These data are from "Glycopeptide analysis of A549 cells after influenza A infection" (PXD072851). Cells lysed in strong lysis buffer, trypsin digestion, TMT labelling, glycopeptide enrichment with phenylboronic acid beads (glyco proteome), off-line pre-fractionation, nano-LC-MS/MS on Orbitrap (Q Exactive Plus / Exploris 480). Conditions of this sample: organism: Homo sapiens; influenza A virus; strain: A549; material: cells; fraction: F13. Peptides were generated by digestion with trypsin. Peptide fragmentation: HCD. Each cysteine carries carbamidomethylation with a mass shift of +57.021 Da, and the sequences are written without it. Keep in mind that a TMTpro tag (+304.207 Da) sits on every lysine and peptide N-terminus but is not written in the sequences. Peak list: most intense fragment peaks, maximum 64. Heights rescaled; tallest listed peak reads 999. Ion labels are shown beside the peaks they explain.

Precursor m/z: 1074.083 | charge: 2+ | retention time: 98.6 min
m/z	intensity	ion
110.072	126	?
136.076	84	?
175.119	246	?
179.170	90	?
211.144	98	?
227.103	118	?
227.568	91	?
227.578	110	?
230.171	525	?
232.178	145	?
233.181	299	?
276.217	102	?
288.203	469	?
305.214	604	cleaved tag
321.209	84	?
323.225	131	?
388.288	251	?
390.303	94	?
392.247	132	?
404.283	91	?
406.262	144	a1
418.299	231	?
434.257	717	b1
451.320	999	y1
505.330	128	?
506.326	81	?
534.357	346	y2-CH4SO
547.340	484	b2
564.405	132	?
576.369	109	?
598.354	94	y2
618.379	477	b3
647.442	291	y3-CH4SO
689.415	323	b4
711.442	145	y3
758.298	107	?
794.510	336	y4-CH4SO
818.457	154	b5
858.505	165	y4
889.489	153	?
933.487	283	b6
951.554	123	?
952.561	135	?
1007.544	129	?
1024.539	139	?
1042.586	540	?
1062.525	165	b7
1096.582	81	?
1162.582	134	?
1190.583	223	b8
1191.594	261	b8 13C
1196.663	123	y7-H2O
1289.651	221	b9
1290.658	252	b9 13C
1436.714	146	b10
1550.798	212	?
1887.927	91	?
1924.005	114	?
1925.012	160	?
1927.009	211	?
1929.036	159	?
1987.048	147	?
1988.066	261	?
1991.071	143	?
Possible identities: {"ELAAEDEQVFLM(ox)K": "very strong, 99%"}
Modified residues: oxidation on M12
Formula: C83[13C]14H157N17[15N]4O30S
Calculated monoisotopic mass: 2146.1477 Da
Share of listed intensity explained: 50%
Cleavages seen: 12 of 12
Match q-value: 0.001
From protein: Cytoplasmic dynein 1 light intermediate chain 2 (DYNC1LI2, O43237)
Protein positions: 353-365
Protein's organism: Homo sapiens
Residues whose order the peaks leave open: none